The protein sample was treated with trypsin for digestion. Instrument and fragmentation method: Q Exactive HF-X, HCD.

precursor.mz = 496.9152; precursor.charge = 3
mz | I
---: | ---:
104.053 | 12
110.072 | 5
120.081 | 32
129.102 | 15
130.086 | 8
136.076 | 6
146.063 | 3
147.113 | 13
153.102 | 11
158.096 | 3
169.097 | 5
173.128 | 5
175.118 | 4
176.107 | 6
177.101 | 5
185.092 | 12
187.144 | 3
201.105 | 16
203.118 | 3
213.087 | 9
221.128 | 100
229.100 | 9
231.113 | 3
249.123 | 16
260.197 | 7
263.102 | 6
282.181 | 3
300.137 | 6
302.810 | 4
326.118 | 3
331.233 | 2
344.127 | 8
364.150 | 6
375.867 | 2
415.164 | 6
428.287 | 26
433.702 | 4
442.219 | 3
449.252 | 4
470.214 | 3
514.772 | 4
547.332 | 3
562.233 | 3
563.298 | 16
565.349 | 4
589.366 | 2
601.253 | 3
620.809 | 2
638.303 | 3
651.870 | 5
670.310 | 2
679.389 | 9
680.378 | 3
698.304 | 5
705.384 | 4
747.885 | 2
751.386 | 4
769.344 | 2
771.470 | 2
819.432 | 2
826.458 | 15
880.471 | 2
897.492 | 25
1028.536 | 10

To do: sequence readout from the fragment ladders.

With m/z 496.9152 and charge 3+, the precursor has a neutral mass of 1487.724 Da.

The y-ion series, read from the C-terminus, with a start of 19.018 (water plus a proton):
y1 147.113: +128.095 = K
y2 260.197: +113.084 = L/I
y3 331.233: +71.036 = A
y4 428.287: +97.054 = P
y5 565.349: +137.062 = H
y6 679.389: +114.040 = N
y7 826.458: +147.069 = F
y8 897.492: +71.034 = A
y9 1028.536: +131.044 = M
MH+ minus the last y ion: 460.20 = a gap that this step does not resolve

b series, read from the N-terminus, beginning at a proton (1.007):
b2 249.123: +248.116 = a gap that fits F + T (order open)
b3 364.150: +115.027 = D

Across the two ladders, b 364.150 to the complement of y 1028.536: 97.05 = P

Combined: <gap 248.116>DPMAFNHPALK. These steps give only the mass of each gap. L stands for leucine or isoleucine, which have the same mass.

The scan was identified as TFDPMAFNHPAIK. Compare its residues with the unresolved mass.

TF accounts for the 248.116 gap (calc. 248.116).
The peptide's calculated mass is 1487.723 Da.

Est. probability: 99%
Explained peaks: {"a2": 221.13, "imm F": 120.08, "y4": 428.29, "y8": 897.49, "y10^2+": 563.30, "b2": 249.12, "PM-28 internal": 201.11, "y7": 826.46, "y1-18": 129.10, "y1": 147.11, "DP-28 internal": 185.09, "imm M": 104.05, "y9": 1028.54, "PM internal": 229.10, "DP internal": 213.09, "y6": 679.39, "y1-17": 130.09, "DPM internal": 344.13, "y2": 260.20, "b3": 364.15, "DPMA internal": 415.16, "FD internal": 263.10, "PMA internal": 300.14, "imm H": 110.07, "PA internal": 169.10, "PMAFNH internal": 698.30, "y5": 565.35, "y8^2+": 449.25, "y9^2+": 514.77, "b2-18": 231.11, "PAI internal": 282.18, "AFNH internal": 470.21, "y11^2+": 620.81, "y3": 331.23, "y8-17": 880.47, "y10^3+": 375.87}